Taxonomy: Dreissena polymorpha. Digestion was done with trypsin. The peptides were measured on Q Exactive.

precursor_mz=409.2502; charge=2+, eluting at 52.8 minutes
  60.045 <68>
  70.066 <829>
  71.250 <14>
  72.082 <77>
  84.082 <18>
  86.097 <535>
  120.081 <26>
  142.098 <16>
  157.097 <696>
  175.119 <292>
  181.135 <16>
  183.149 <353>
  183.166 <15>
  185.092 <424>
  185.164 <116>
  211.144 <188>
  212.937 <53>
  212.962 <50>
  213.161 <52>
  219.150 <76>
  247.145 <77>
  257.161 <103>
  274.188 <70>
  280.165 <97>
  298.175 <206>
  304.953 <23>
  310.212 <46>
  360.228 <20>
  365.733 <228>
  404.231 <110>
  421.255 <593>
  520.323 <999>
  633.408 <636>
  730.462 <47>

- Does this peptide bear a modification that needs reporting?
  Negative.

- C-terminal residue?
  Arginine [R].

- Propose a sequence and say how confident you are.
  1. SPLVFVR (confidence 99%)

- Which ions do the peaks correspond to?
  a1 (60.05), imm(P) (70.07), imm(V) (72.08), imm(L/I) (86.10), imm(F) (120.08), a2 (157.10), y1 (175.12), internal PL-CO (183.15), b2 (185.09), internal LV-CO (185.16), internal PL (211.14), internal LV (213.16), internal VF-CO (219.15), internal VF (247.15), y2-NH3 (257.16), y2 (274.19), b3-H2O (280.17), b3 (298.18), internal PLV (310.21), internal LVF (360.23), y6++ (365.73), y3-NH3 (404.23), y3 (421.26), y4 (520.32), y5 (633.41), y6 (730.46)

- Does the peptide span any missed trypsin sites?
  None.

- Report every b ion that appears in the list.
  b2 and b3.

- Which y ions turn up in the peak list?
  y1, y2, y3, y4, y5 and y6.

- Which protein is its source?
  Sodium/potassium-transporting ATPase subunit beta (DPMN_140854, A0A9D4G8I1), residues 274 to 280; the same sequence is also encoded elsewhere (other genes: 1).